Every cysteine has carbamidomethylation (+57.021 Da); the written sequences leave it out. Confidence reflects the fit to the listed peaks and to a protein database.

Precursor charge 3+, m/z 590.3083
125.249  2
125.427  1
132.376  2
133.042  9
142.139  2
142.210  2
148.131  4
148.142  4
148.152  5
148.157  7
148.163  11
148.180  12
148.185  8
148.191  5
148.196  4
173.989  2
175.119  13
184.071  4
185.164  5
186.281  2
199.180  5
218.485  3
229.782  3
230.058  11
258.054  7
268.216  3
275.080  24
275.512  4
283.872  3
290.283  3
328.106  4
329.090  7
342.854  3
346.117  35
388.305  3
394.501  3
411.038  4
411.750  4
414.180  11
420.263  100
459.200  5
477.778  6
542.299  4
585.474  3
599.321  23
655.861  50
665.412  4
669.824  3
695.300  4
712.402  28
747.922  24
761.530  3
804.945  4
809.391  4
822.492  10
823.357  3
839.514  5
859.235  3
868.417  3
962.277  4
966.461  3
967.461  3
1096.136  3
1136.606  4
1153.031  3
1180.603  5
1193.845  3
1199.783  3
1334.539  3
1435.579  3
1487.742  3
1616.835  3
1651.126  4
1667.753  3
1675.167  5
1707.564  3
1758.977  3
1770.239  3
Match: CNAIINEDPNARLIR, 99%
Calculated mass: 1767.9050 Da; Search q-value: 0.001; Protein: Kinesin-like protein KIF1C (KIF1C, O43896); Position in protein: 350-364; Precursor neutral mass: 1767.903 Da; Residues whose order the peaks leave open: P9-I14
Matched peaks: y1 (175.12) | y7 (839.51) | y7++ (420.26) | y8++ (477.78) | y9++ (542.30) | y10++ (599.32) | y11++ (655.86) | y12++ (712.40) | y13++ (747.92) | y14++ (804.95) | b2 (275.08) | b3 (346.12) | b4 (459.20) | y7-NH3 (822.49) | y7-NH3++ (411.75) | y10-NH3 (1180.60) | b2-NH3 (258.05) | b3-H2O (328.11) | b3-NH3 (329.09) | a1 (133.04) | int PNARLI (665.41)

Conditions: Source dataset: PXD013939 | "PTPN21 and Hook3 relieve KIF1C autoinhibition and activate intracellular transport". Taxonomy: Homo sapiens. Recorded for this sample: material: purified recombinant KIF1C-GFP; treatment: none (KIF1C alone); salt: 150 mM NaCl. The digestion used trypsin. Analysis was carried out on Orbitrap Fusion.